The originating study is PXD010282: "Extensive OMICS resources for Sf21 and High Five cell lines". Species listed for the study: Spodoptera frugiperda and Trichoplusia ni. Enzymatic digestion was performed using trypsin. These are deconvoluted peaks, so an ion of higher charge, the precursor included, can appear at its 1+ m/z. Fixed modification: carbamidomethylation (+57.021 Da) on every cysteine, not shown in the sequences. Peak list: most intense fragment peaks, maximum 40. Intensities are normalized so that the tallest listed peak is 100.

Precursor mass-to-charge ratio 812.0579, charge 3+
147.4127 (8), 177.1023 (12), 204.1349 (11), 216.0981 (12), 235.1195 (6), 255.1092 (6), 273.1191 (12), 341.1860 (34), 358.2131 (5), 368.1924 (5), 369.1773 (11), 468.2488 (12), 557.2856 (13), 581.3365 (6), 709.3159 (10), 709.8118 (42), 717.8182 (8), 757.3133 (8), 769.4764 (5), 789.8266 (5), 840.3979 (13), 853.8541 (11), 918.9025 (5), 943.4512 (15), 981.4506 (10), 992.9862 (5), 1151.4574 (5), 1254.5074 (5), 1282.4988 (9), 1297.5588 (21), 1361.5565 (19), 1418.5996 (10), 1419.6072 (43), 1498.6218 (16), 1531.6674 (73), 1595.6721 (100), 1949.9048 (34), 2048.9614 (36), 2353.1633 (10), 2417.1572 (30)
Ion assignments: 557.29 is y5 | 840.40 is y8 +GPE | 1361.56 is y13 | 1498.62 is y14 +H | 1595.67 is y15 +P | 918.90 is y17++ +LQ | 1949.90 is y18 +L | 2048.96 is y19 +V | 216.10 is b2 +QS | 273.12 is b3 +G | 1297.56 is y13-CH4SO | 1531.67 is y15-CH4SO | 789.83 is y15-NH3++ | 853.85 is y16-NH3++ | 255.11 is b3-H2O | 368.19 is b4-H2O | 369.18 is b4-NH3 | 468.25 is b5-NH3 | 581.34 is b6-NH3 | 235.12 is internal-PH
Likeliest peptide: QSGIVLLQPHGMEGM[Oxidation]GPEHSSAR
P(correct): 0.60
Other candidates: QSGIVLLQPHGM[Oxidation]EGMGPEHSSAR, 0.25